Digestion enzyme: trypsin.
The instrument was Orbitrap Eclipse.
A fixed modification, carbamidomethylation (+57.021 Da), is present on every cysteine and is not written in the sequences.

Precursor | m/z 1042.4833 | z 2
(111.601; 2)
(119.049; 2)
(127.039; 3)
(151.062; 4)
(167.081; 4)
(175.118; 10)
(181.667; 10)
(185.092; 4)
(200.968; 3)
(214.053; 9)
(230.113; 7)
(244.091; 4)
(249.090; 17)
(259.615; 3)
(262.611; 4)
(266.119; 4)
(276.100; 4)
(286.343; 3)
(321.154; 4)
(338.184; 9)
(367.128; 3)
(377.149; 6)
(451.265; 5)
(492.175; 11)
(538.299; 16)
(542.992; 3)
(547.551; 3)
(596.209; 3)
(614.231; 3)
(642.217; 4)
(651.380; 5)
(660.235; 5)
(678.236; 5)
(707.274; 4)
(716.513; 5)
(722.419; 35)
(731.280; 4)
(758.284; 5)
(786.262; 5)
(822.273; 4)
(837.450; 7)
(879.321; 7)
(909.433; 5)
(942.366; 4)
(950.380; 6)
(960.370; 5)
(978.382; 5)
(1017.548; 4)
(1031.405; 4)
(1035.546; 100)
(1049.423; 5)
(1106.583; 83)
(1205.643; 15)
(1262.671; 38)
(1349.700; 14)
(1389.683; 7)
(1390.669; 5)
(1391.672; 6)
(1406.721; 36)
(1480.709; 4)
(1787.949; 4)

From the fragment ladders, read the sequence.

The precursor has m/z 1042.4833 and charge 2+, which gives a neutral mass of 2082.952 Da.

The y ladder begins at 19.018 (water plus a proton) and is read from the C-terminus:
y1 175.118: +156.100 = R
y2 338.184: +163.066 = Y
y3 451.265: +113.081 = L/I
y4 538.299: +87.034 = S
y5 651.380: +113.081 = L/I
y6 722.419: +71.039 = A
y7 837.450: +115.031 = D
y9 1035.546: +198.096 = tentatively P + T, order unknown
y10 1106.583: +71.037 = A
y11 1205.643: +99.060 = V
y12 1262.671: +57.028 = G
y13 1349.700: +87.029 = S
y14 1406.721: +57.021 = G
Going from the last y ion to the whole peptide (MH+): 677.24 = an unassigned stretch

Starting from a proton (1.007), the b series reads from the N-terminus:
b2 249.090: +248.083 = tentatively M(+15.99) + T, order unknown
b3 377.149: +128.059 = Q
b4 492.175: +115.026 = D
b(n) 678.236: +186.061 = tentatively W, or A + D, or E + G, order unknown
b(n) 879.321: +201.085 = tentatively N + S, order unknown
b(n) 978.382: +99.061 = V
b(n) 1049.423: +71.041 = A

That gives [gap 248.083]QD[gap 186.061]GSGVA[gap 198.096]DALSLYR; these steps do not settle the rest. Mass does not tell L from I, so L stands for either.

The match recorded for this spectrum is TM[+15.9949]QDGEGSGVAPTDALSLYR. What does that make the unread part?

248.083 Da is TM[+15.9949], whose residues add up to 248.083.
186.061 Da is GE, whose residues add up to 186.064.
198.096 Da is PT, whose residues add up to 198.100.
Total: 2082.953 Da calculated, 2082.952 Da from the precursor.

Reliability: almost certain
Marked peaks: y1 (175.118), b2-CH4SO (185.092), internal QD (244.091), b2 (249.090), internal M[+15.9949]Q (276.100), y2-NH3 (321.154), y2 (338.184), b3 (377.149), y3 (451.265), b4 (492.175), y4 (538.299), y5 (651.380), b6-H2O (660.235), b6 (678.236), y6 (722.419), y7 (837.450), b9 (879.321), y18-H2O²⁺ (909.433), b10-H2O (960.370), b10 (978.382), y9-H2O (1017.548), b11-H2O (1031.405), y9 (1035.546), b11 (1049.423), y10 (1106.583), y11 (1205.643), y12 (1262.671), y13 (1349.700), y14-NH3 (1389.683), y14 (1406.721)